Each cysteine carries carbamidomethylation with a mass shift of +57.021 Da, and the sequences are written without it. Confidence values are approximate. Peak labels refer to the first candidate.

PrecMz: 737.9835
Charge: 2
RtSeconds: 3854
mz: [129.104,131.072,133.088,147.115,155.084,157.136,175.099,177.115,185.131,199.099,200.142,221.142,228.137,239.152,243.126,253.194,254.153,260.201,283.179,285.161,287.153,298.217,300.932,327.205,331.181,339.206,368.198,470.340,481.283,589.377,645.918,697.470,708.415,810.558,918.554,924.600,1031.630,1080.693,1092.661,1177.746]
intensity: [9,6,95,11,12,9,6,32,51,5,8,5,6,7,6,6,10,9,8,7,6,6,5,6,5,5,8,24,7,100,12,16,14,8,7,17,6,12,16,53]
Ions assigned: 147.115 (y1 +K); 260.201 (y2 +I); 470.340 (y4 +PI); 697.470 (y6 +NL); 810.558 (y7 +I); 924.600 (y8 +N); 1080.693 (y10 +GV); 1177.746 (y11 +P); 589.377 (y11(2+)); 645.918 (y12(2+) +I); 185.131 (b2 +IA); 298.217 (b3 +I); 129.104 (y1-18); 157.136 (a2); 155.084 (int PG); 200.142 (int NI-28); 228.137 (int NI); 254.153 (int PGV); 327.205 (int VNI); 339.206 (int AIPG); 368.198 (int PGVN); 481.283 (int PGVNI)
Rank 1: IAIPGVNINLPIIK
How sure: confident
Chemical formula: C70H123N17O17
Calculated mass: 1473.9283 Da
Error: +16.4 ppm
Backbone bonds with an ion: 9 of 13
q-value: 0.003
Protein: Class A sortase (CKN69_08945, A0A2R7ZVL6)
Residues: 96-109
Protein's organism: Carnobacterium divergens

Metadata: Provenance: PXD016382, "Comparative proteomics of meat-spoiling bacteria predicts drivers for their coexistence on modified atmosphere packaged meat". Enzyme: trypsin. MS2 spectra: HCD, acquired on Q Exactive HF-X.